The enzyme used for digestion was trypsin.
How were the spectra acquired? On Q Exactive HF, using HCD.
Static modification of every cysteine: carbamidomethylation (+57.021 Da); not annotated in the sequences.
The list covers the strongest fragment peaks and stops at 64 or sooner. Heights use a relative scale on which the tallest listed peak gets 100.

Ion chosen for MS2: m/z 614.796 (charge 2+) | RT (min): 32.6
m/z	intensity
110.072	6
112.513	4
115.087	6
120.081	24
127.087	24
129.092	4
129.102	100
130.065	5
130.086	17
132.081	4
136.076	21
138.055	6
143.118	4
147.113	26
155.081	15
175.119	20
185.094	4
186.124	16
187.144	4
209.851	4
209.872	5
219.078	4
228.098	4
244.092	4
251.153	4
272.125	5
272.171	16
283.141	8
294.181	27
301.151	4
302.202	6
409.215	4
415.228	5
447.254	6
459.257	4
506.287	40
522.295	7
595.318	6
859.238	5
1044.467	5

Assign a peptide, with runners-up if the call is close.
GKDQYDLDFK, 99%

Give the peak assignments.
147.113 [y1], 294.181 [y2], 409.215 [y3], 522.295 [y4], 186.124 [b2], 301.151 [b3], 129.102 [y1-H2O], 130.086 [y1-NH3], 283.141 [b3-H2O], 120.081 [immonium F], 136.076 [immonium Y]

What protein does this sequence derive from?
phosphopyruvate hydratase (PHATRDRAFT_bd1572, B7S3N7), residues 277 to 286; it is shared, with other genes numbering 1.

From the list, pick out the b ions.
b2 and b3.

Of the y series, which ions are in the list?
y1, y2, y3 and y4.